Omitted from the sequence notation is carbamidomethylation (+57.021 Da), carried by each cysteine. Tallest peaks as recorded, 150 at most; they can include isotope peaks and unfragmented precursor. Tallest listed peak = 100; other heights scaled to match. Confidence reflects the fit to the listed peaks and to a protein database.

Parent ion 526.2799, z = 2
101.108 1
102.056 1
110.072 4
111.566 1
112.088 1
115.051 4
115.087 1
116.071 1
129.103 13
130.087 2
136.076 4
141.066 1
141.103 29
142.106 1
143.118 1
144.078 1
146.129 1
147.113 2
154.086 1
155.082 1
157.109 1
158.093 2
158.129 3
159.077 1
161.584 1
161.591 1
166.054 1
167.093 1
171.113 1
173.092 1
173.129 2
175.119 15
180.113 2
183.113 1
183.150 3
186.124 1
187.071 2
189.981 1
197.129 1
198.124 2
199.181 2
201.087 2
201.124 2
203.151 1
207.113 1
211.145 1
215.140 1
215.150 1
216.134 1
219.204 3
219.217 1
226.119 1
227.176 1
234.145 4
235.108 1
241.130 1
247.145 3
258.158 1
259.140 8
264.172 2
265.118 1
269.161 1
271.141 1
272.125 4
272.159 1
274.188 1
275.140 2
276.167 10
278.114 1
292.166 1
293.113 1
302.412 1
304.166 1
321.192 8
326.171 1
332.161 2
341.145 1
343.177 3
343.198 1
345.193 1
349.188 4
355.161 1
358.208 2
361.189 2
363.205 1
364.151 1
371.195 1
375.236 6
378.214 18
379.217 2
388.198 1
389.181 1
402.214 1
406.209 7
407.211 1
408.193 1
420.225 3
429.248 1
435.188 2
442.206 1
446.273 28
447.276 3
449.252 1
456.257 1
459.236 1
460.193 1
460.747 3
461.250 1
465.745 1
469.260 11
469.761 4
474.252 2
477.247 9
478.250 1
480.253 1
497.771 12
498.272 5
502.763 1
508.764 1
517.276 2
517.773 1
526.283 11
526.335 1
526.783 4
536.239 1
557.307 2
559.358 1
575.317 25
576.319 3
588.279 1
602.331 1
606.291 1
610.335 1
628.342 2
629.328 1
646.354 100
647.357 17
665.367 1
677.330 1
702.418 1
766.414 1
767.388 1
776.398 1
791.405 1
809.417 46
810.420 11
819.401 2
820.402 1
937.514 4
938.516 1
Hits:
1. K[GG]YAEAVTR (0.99)
Modified residues: a diglycine remnant of ubiquitin on K1; Chemical formula: C45H74N14O15; Precursor error: -0.5 ppm; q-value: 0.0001; Stretches of unproven order: none
Identified fragments: 102.06 Imm-E | 112.09 Imm-R-NH3 | 136.08 Imm-Y | 143.12 internal AV-CO | 157.11 y1-H2O | 158.09 y1-NH3 | 171.11 internal AV | 173.09 internal AE-CO | 173.13 internal VT-CO | 175.12 y1 | 183.11 internal VT-H2O | 201.09 internal AE | 201.12 internal VT | 207.11 internal YA-CO | 215.15 a1 | 235.11 internal YA | 258.16 y2-H2O | 259.14 y2-NH3 | 272.13 internal AEA | 272.16 internal AVT | 276.17 y2 | 358.21 y3-NH3 | 364.15 internal YAE | 371.20 internal AEAV | 375.24 y3 | 378.21 a2 | 379.22 a2 iso1 | 388.20 b2-H2O | 389.18 b2-NH3 | 406.21 b2 | 407.21 b2 iso1 | 429.25 y4-NH3 | 435.19 internal YAEA | 446.27 y4 | 447.28 y4 iso1 | 449.25 a3 | 459.24 b3-H2O | 477.25 b3 | 478.25 b3 iso1 | 517.28 p-H2O 2+ | 517.77 p-H2O 2+ iso1 | 526.28 p 2+ | 526.78 p 2+ iso1 | 557.31 y5-H2O | 575.32 y5 | 576.32 y5 iso1 | 588.28 b4-H2O | 606.29 b4 | 628.34 y6-H2O | 629.33 y6-NH3 | 646.35 y6 | 647.36 y6 iso1 | 677.33 b5 | 776.40 b6 | 791.41 y7-H2O | 809.42 y7 | 810.42 y7 iso1

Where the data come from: This one is from Homo sapiens. Conditions of this sample: strain: U2OS; material: cells; treatment: MG132 (proteasome inhibitor); dose: 10 µM; time: 4 h; medium: DMEM with 10% fetal bovine serum; extract: diGly (K-ε-GG) antibody enrichment; fraction: pool P2. The digestion used trypsin. The instrument was Q Exactive, and the fragmentation method was HCD.